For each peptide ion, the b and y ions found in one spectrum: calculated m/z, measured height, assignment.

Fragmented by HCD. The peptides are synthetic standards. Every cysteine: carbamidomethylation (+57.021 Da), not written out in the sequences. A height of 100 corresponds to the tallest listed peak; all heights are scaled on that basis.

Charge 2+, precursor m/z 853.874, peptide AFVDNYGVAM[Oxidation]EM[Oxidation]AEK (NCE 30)
BEGIN PEAKS
147.113 10 [y1]
219.113 100 [b2]
276.155 4 [y2]
318.181 12 [b3]
347.193 12 [y3]
433.208 10 [b4]
494.228 15 [y4]
547.251 6 [b5]
580.752 3 [y10^2]
623.271 14 [y5]
710.314 13 [b6]
744.821 1 [y13^2]
767.336 3 [b7]
770.306 21 [y6]
818.355 1 [y14^2]
841.343 59 [y7]
866.404 1 [b8]
940.411 15 [y8]
997.433 79 [y9]
1160.496 21 [y10]
1274.539 12 [y11]
1389.566 19 [y12]
1488.635 4 [y13]
END PEAKS

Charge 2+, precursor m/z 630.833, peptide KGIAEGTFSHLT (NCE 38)
BEGIN PEAKS
120.066 6 [y1]
186.124 21 [b2]
233.150 13 [y2]
299.208 24 [b3]
370.208 22 [y3]
370.245 12 [b4]
446.232 4 [b9^2]
457.241 12 [y4]
499.287 12 [b5]
514.762 19 [b10^2]
556.309 6 [b6]
571.304 3 [b11^2]
604.309 6 [y5]
657.357 17 [b7]
705.357 4 [y6]
762.378 8 [y7]
804.425 25 [b8]
891.457 100 [b9]
962.458 11 [y9]
1028.516 12 [b10]
1132.563 6 [y11]
END PEAKS

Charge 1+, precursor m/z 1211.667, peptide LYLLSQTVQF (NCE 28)
BEGIN PEAKS
166.086 1 [y1]
277.155 55 [b2]
294.145 32 [y2]
390.239 100 [b3]
393.213 7 [y3]
494.261 6 [y4]
503.323 30 [b4]
590.355 21 [b5]
622.320 11 [y5]
709.352 6 [y6]
718.413 19 [b6]
819.461 28 [b7]
822.436 3 [y7]
918.529 13 [b8]
935.520 4 [y8]
1046.588 5 [b9]
END PEAKS

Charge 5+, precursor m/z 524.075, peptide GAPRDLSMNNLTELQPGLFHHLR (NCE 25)
BEGIN PEAKS
129.066 5 [b2]
175.119 2 [y1]
288.203 2 [y2]
326.187 9 [y8^3]
349.185 1 [b7^2]
355.198 1 [y5^2]
411.740 1 [y6^2]
425.262 3 [y3]
440.251 4 [y7^2]
471.727 2 [b9^2]
488.777 100 [y8^2]
497.247 1 [b5]
528.748 8 [b10^2]
552.807 3 [y9^2]
562.321 5 [y4]
585.290 7 [b11^2]
609.349 5 [y10^2]
610.331 4 [b6]
635.814 5 [b12^2]
673.870 8 [y11^2]
697.363 3 [b7]
700.335 11 [b13^2]
709.389 3 [y5]
724.394 15 [y12^2]
756.877 4 [b14^2]
828.403 2 [b8]
879.495 2 [y7]
942.446 2 [b9]
976.548 5 [y8]
1056.489 1 [b10]
1169.573 1 [b11]
END PEAKS

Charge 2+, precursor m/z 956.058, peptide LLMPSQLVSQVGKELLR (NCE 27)
BEGIN PEAKS
175.119 5 [y1]
227.175 16 [b2]
358.216 2 [b3]
530.330 3 [y4]
670.359 3 [b6]
685.412 2 [y12^2]
715.446 9 [y6]
777.454 100 [y14^2]
783.443 4 [b7]
814.515 3 [y7]
842.974 39 [y15^2]
882.512 3 [b8]
942.573 2 [y8]
1029.605 15 [y9]
1128.674 13 [y10]
1196.671 2 [b11]
1241.758 6 [y11]
1456.848 3 [y13]
1553.901 16 [y14]
1684.941 2 [y15]
END PEAKS

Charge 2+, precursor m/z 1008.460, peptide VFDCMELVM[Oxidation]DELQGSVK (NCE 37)
BEGIN PEAKS
147.113 66 [y1]
246.181 27 [y2]
247.144 76 [b2]
333.213 22 [y3]
362.171 48 [b3]
390.235 100 [y4]
518.293 70 [y5]
631.377 48 [y6]
760.420 50 [y7]
875.447 53 [y8]
1022.482 23 [y9]
1121.551 32 [y10]
END PEAKS

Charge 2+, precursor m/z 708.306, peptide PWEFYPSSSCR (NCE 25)
BEGIN PEAKS
175.119 2 [y1]
284.139 44 [b2]
335.150 1 [y2]
347.153 1 [y6^2]
413.182 37 [b3]
422.182 2 [y3]
428.685 1 [y7^2]
509.214 1 [y4]
560.250 22 [b4]
596.246 4 [y5]
659.780 5 [y10^2]
693.298 100 [y6]
723.314 23 [b5]
820.366 2 [b6]
856.362 37 [y7]
1003.430 42 [y8]
1132.473 59 [y9]
1318.552 10 [y10]
END PEAKS

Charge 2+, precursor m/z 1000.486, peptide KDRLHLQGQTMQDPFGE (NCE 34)
BEGIN PEAKS
148.060 30 [y1]
205.082 15 [y2]
244.129 7 [b2]
352.150 41 [y3]
400.230 25 [b3]
449.203 100 [y4]
474.772 7 [b8^2]
513.314 10 [b4]
538.802 20 [b9^2]
564.230 18 [y5]
589.325 16 [b10^2]
650.373 43 [b5]
654.846 9 [b11^2]
718.875 12 [b12^2]
763.457 25 [b6]
776.388 30 [b13^2]
891.516 28 [b7]
948.537 15 [b8]
END PEAKS

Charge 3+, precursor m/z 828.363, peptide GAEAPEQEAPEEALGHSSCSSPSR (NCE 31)
BEGIN PEAKS
129.066 65 [b2]
175.119 6 [y1]
258.108 100 [b3]
262.151 1 [y2]
329.146 35 [b4]
359.204 14 [y3]
426.198 8 [b5]
446.236 7 [y4]
502.714 10 [y9^2]
531.225 8 [y10^2]
533.268 6 [y5]
555.241 39 [b6]
587.767 5 [y11^2]
623.286 9 [y12^2]
683.299 2 [b7]
687.807 10 [y13^2]
693.298 7 [y6]
752.328 4 [y14^2]
780.331 19 [y7]
800.855 86 [y15^2]
812.342 3 [b8]
836.373 43 [y16^2]
867.362 41 [y8]
883.379 3 [b9]
900.894 20 [y17^2]
964.924 15 [y18^2]
1004.421 19 [y9]
1029.445 11 [y19^2]
1061.443 47 [y10]
1077.971 49 [y20^2]
1113.490 3 [y21^2]
1174.527 18 [y11]
1245.564 14 [y12]
1374.607 6 [y13]
1503.649 3 [y14]
1600.702 37 [y15]
1671.739 6 [y16]
1800.782 2 [y17]
END PEAKS

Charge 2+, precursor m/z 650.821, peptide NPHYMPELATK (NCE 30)
BEGIN PEAKS
147.113 12 [y1]
212.103 2 [b2]
248.160 14 [y2]
319.198 6 [y3]
349.162 5 [b3]
432.282 6 [y4]
435.184 1 [b7^2]
491.726 1 [b8^2]
512.225 1 [b4]
545.273 100 [y9^2]
561.324 1 [y5]
593.800 8 [y10^2]
643.266 2 [b5]
658.377 17 [y6]
789.417 21 [y7]
869.361 2 [b7]
952.481 26 [y8]
982.445 1 [b8]
1053.482 1 [b9]
1089.540 6 [y9]
1154.530 1 [b10]
END PEAKS